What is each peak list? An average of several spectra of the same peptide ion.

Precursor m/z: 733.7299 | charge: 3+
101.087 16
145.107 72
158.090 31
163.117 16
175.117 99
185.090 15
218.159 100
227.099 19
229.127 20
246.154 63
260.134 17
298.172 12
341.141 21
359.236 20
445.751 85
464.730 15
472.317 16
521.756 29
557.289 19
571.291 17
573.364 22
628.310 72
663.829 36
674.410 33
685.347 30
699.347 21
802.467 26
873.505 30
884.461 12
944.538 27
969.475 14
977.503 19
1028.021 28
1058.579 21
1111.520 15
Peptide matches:
#1 (+144.10)-TWGGRPENVNAAQTTLLAR - high, 99%
Modifications: an iTRAQ 4-plex tag on the N-terminus
Molecular formula: C92[13C]3H155N30[15N]O29
Calculated monoisotopic mass: 2198.1678 Da
Share of listed intensity explained: 79%
Bond coverage: 14 of 18
Residues whose order the peaks leave open: G3-E7
Explained peaks:
101.087 16 = ?
145.107 72 = tag ion
158.090 31 = y1-NH3+
163.117 16 = ?
175.117 99 = y1+
185.090 15 = ?
218.159 100 = a1+
227.099 19 = internal-PE
229.127 20 = y2-NH3+
246.154 63 = b1+
260.134 17 = ?
298.172 12 = ?
341.141 21 = internal-PEN
359.236 20 = y3+
445.751 85 = ?
464.730 15 = b7++
472.317 16 = y4+
521.756 29 = b8++
557.289 19 = ?
571.291 17 = b9++
573.364 22 = y5+
628.310 72 = b10++
663.829 36 = b11++
674.410 33 = y6+
685.347 30 = b5-NH3+
699.347 21 = b12++
802.467 26 = y7+
873.505 30 = y8+
884.461 12 = y17++
944.538 27 = y9+
969.475 14 = ?
977.503 19 = b17++
1028.021 28 = ?
1058.579 21 = y10+
1111.520 15 = ?

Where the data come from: Sampled organism(s): Arabidopsis thaliana. Fragmentation | HCD.